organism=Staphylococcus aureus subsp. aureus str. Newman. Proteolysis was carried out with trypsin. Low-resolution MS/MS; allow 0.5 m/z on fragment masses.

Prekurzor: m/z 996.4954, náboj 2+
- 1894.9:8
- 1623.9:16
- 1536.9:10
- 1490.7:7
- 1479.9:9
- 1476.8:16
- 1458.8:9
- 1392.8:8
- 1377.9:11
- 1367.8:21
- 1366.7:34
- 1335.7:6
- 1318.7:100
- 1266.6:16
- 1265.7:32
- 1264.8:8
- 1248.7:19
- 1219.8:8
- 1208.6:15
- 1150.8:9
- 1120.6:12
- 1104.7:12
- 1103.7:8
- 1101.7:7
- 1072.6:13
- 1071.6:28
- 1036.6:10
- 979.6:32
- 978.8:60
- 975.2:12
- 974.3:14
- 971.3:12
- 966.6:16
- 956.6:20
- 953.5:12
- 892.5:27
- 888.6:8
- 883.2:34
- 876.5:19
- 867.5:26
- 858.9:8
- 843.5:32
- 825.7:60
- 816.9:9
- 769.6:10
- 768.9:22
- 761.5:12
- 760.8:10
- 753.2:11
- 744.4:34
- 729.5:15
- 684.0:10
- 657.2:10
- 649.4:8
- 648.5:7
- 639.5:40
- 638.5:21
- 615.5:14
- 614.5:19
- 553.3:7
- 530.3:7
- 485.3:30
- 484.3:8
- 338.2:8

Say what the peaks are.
{"484.3": "y4+", "485.3": "a5+", "684.0": "y12++", "744.4": "y6+", "768.9": "y14++", "825.7": "y15++", "843.5": "y7+", "883.2": "y16++", "956.6": "y8+", "1036.6": "b10+", "1071.6": "y9+", "1072.6": "y9+ isotope", "1208.6": "y10+", "1248.7": "b12+ or y11-NH3+", "1265.7": "y11+", "1266.6": "y11+ isotope", "1366.7": "y12+", "1367.8": "y12+ isotope", "1377.9": "b13+", "1479.9": "y13+", "1490.7": "b14-H2O+", "1536.9": "y14+"}

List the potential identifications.
LNDLGLTGHDIVEMNGQR[Label:13C(6)15N(4)] (prob. 99%)